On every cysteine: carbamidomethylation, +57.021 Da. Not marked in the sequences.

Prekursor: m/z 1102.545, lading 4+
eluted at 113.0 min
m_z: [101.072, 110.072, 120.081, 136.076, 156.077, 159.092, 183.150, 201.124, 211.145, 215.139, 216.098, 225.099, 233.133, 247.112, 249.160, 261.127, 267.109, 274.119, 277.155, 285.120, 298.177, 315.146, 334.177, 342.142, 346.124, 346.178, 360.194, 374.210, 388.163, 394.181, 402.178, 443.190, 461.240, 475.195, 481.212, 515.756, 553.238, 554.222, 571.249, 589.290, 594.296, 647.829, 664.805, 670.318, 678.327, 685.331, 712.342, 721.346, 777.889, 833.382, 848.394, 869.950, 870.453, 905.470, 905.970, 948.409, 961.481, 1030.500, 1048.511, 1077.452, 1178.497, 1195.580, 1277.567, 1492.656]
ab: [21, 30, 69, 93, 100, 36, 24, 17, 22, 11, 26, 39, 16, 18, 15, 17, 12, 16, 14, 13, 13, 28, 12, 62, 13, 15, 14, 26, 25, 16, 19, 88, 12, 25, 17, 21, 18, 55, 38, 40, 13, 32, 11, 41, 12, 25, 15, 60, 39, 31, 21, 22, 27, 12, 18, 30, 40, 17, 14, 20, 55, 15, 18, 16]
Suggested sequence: SHYSPIYLSFVM(ox)LLAALSWQYLTTLSQVTEDYVQTGEH - 99%
Mods: oxidation on M12
Calculated monoisotopic mass: 4406.1457 Da
Matched intensity: 97%
Cleavages seen: 25 of 37
Protein: Squalene synthase (FDFT1, P37268)
Measured neutral mass: 4406.151 Da
Residues whose order the peaks leave open: S1-H2, P5-I6, L14-A15, L17-L25, S26-Q27
Identified fragments:
y1 156.08
imm(Y) 136.08
y4 443.19
imm(F) 120.08
y3 342.14
b12^2+ 721.35
y5-NH3 554.22
y10 1178.50
y6 670.32
b10-H2O^2+ 589.29
b8 961.48
b13^2+ 777.89
b2 225.10
y5 571.25
imm(W) 159.09
b11^2+ 647.83
y7 833.38
y8 948.41
imm(H) 110.07
internal-WQ 315.15
b15^2+ M+1 870.45
internal-SQ 216.10
internal-PIY 374.21
b6 685.33
b3 388.16
b4 475.20
internal-PI-CO 183.15
b15^2+ 869.95
internal-PI 211.15
b7 848.39
imm(Q) 101.07
b9-H2O^2+ 515.76
y9 1077.45
internal-SWQ 402.18
internal-VM(ox) 247.11
y5-H2O 553.24
b16^2+ M+1 905.97
y11 1277.57
internal-LS 201.12
b9-H2O 1030.50
internal-SFVM(ox) 481.21
internal-M(ox)L 261.13
internal-FVM(ox) 394.18
y13 1492.66
internal-SW 274.12
internal-M(ox)L-CO 233.13
b10 1195.58
internal-IY-CO 249.16
b12-H2O^2+ 712.34
internal-VM(ox)L 360.19
internal-IY 277.16
b9 1048.51
internal-SPI 298.18
y2 285.12
internal-TED 346.12
b16^2+ 905.47
internal-SFV 334.18
internal-YSPI 461.24
y2-H2O 267.11
internal-LT 215.14

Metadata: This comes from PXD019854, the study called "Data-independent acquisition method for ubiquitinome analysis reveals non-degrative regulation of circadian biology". Organism(s): Homo sapiens. Digest: trypsin. Instrument used: Q Exactive. Fragmentation used: HCD.